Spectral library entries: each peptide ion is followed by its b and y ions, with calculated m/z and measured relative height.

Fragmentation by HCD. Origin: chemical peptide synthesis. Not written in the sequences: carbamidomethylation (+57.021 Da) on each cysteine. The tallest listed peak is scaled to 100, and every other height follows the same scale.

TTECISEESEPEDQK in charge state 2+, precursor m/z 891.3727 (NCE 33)
147.113 = 4 y1+
203.103 = 15 b2+
275.171 = 16 y2+
332.145 = 9 b3+
390.198 = 11 y3+
492.176 = 19 b4+
519.241 = 2 y4+
605.260 = 5 b5+
616.294 = 100 y5+
692.292 = 2 b6+
745.336 = 7 y6+
832.368 = 23 y7+
950.377 = 2 b8+
961.411 = 16 y8+
1090.453 = 14 y9+
1177.485 = 60 y10+
1290.570 = 13 y11+
1450.600 = 8 y12+
1579.643 = 3 y13+

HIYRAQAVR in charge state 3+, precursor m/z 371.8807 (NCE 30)
175.119 = 20 y1+
251.150 = 11 b2+
274.187 = 3 y2+
285.661 = 2 b4++
345.224 = 6 y3+
350.714 = 3 y6++
385.209 = 4 b6++
414.214 = 1 b3+
420.727 = 3 b7++
432.246 = 72 y7++
470.262 = 1 b8++
473.283 = 4 y4+
488.788 = 100 y8++
544.320 = 12 y5+
641.352 = 1 b5+

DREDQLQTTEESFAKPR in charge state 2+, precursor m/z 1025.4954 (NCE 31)
175.119 = 10 y1+
272.172 = 20 y2+
516.205 = 40 b4+
705.404 = 10 y6+
967.982 = 100 y16++
1165.585 = 10 y10+
1534.786 = 20 y13+
1778.819 = 10 b15+